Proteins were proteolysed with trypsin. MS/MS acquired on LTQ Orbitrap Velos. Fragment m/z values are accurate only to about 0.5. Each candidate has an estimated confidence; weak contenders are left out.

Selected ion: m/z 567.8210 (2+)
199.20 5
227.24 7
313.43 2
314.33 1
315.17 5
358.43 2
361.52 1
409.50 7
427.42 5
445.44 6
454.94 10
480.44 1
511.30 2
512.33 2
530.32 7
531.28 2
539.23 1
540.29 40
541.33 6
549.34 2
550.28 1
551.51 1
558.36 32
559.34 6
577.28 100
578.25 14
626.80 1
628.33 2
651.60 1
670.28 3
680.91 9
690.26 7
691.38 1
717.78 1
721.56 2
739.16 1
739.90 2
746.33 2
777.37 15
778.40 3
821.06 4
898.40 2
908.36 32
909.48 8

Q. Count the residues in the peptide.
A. The peptide is 10 residues long.

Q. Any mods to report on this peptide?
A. Modifications to report: none.

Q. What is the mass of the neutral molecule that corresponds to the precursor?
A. Subtract 1.00728 from the m/z and multiply the result by 2: 1133.627 Da.

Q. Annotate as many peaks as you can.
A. 199.20 [a2], 227.24 [b2], 427.42 [b4-H2O], 445.44 [b4], 454.94 [y8++], 530.32 [a5], 540.29 [b5-H2O], 541.33 [b5-H2O isotope], 558.36 [b5], 577.28 [y5], 578.25 [y5 isotope], 690.26 [y6], 691.38 [y6 isotope], 777.37 [y7], 778.40 [y7 isotope], 908.36 [y8], 909.48 [y8 isotope]

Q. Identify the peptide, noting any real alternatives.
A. LIMSIPTFGR
Confidence in the match: firm

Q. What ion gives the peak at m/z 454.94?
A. m/z 454.94 = y8++; the last 8 residues (MSIPTFGR), charge 2+.